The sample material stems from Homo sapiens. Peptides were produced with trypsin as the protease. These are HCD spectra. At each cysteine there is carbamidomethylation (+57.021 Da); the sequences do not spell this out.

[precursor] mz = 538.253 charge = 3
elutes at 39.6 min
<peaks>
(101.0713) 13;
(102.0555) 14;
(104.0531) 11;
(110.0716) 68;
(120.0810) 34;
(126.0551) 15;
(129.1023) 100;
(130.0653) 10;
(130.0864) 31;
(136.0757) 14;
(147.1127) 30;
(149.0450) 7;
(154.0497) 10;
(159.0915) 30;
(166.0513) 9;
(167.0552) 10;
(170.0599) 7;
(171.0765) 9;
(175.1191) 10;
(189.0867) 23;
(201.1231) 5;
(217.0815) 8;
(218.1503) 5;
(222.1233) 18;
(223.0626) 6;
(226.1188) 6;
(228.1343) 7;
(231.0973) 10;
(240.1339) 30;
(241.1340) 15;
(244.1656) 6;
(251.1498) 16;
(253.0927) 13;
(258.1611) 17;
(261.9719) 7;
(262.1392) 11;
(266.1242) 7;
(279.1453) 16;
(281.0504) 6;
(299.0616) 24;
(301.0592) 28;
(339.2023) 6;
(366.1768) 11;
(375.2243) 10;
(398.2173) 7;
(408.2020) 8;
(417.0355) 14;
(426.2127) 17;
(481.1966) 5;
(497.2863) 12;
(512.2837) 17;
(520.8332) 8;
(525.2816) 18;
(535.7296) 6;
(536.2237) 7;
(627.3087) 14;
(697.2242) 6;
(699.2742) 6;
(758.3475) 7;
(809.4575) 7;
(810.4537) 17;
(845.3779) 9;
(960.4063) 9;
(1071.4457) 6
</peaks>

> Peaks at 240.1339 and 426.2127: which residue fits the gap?
Observed 186.0788, residue mass 186.0793, matched to tryptophan (W).

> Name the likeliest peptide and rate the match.
[Gln->pyro-Glu]-QKWVQDSMDHLDK (almost certain, 99%)

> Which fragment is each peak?
147.1127 [y1+], 262.1392 [y2+], 375.2243 [y3+], 512.2837 [y4+], 627.3087 [y5+], 758.3475 [y6+], 845.3779 [y7+], 960.4063 [y8+], 240.1339 [b2+], 426.2127 [b3+], 525.2816 [b4+], 129.1023 [y1-H2O+], 130.0864 [y1-NH3+], 1071.4457 [y9-NH3+], 535.7296 [y9-H2O++], 536.2237 [y9-NH3++], 222.1233 [b2-H2O+], 408.2020 [b3-H2O+], 398.2173 [a3+], 497.2863 [a4+], 366.1768 [internal DHL], 101.0713 [imm(Q)], 104.0531 [imm(M)], 110.0716 [imm(H)], 159.0915 [imm(W)]

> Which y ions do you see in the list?
y1, y2, y3, y4, y5, y6, y7 and y8.

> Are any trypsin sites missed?
The enzyme failed to cut after K2, giving a count of 1.

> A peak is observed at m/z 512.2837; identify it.
What appears at m/z 512.2837 is y4+, namely the last 4 residues (HLDK), charge 1+.

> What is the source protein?
C-C motif chemokine 2 (CCL2, P13500), residues 80 to 92.